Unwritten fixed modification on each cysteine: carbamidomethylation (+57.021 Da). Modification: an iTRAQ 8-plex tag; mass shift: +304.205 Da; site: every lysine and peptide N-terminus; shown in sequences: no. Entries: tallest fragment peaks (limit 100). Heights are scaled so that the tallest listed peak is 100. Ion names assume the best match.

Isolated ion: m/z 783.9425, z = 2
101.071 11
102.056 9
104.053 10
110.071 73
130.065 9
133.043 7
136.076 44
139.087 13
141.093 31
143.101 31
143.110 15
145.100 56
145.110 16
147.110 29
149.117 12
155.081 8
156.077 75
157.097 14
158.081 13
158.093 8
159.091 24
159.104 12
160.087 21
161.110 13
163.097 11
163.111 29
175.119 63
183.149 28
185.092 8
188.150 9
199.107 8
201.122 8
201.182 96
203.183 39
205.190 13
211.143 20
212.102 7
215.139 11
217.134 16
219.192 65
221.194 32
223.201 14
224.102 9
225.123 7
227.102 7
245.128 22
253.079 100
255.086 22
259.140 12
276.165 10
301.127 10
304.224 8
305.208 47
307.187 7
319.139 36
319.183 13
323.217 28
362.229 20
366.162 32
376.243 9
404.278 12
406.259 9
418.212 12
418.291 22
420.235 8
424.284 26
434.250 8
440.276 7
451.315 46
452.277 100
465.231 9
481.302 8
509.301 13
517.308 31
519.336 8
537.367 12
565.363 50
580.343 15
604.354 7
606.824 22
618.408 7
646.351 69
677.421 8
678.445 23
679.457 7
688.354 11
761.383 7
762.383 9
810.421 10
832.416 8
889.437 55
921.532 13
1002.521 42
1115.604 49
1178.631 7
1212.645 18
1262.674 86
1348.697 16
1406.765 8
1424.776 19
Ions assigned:
175.119,y1 +R
276.165,y2 +T
517.308,y5 +GAI
646.351,y6 +E
761.383,y7 +D
832.416,y8 +A
889.437,y9 +G
1002.521,y10 +L
1115.604,y11 +L
452.277,b1 +F
565.363,b2 +L
678.445,b3 +L
921.532,b6 +GAD
1178.631,b9 +EGA
158.093,y1-NH3
259.140,y2-NH3
424.284,a1
537.367,a2
102.056,Imm-E
Interpretation: FLLGADEGAITR (confidence 99%)
Intensity explained: 26%; Source protein: NADH-ubiquinone oxidoreductase 75 kDa subunit, mitochondrial (C7M84_016367, A0A423SNE0); Termini: one end was not made by the enzyme

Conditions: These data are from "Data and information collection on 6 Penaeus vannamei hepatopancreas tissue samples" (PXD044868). Sample source (organism): Penaeus vannamei. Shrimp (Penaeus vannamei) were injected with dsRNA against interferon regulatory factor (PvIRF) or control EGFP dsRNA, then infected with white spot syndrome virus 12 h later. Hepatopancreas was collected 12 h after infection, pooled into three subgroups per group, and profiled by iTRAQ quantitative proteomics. Experimental condition: material: hepatopancreas; treatment: white spot syndrome virus infection; time: 12 h post infection. The protease used was trypsin. Instrument | Q Exactive HF.